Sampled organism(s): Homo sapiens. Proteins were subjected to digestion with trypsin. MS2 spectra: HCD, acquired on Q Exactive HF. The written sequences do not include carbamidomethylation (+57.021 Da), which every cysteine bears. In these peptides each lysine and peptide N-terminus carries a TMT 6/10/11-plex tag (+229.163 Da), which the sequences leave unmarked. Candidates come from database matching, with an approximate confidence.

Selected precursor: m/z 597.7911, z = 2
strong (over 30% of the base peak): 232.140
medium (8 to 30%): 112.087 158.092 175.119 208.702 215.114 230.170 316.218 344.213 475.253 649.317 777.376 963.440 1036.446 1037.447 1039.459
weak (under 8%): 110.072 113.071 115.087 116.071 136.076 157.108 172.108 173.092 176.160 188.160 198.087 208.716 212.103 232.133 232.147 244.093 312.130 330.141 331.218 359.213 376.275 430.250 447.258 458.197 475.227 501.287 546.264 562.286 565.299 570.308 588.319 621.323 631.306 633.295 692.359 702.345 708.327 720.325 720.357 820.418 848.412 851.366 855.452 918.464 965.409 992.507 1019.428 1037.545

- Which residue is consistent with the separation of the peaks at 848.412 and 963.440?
  A gap of 115.028 fits aspartate (D), residue mass 115.027.

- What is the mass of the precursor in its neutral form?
  The value is 1193.568 Da, the product of (m/z − 1.00728) and 2.

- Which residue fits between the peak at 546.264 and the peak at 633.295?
  Spacing 87.031 -> serine (S), residue mass 87.032.

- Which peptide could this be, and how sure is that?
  {"NMSSAGADGR": "99%"}

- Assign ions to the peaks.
  y_2 232.140
intact tag 230.170
b_1 344.213
y_1 175.119
y_1-NH3 158.092
b_6 777.376
b_4 649.317
b_8 963.440
y_2-NH3 215.114
b_2 475.253
R-NH3 immonium 112.087
a_1 316.218
a_2 447.258
b_3 562.286
b_5 720.357
b_7 848.412
y_8 720.325
b_4-H2O 631.306
a_7 820.418
y_9 851.366
y_1-H2O 157.108
a_5 692.359
y_5 475.227
GAD internal 244.093
a_4 621.323
b_5-H2O 702.345
y_6 546.264
y_5-NH3 458.197
y_7 633.295
y_3-NH3 330.141

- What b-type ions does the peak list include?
  b1, b2, b3, b4, b5, b6, b7 and b8.

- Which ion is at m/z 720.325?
  You are looking at y_8 at m/z 720.325, which corresponds to the last 8 residues (SSAGADGR), charge 1+.

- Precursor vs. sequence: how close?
  The calculated m/z equals 597.7904; accordingly, the error equals +1.2 ppm.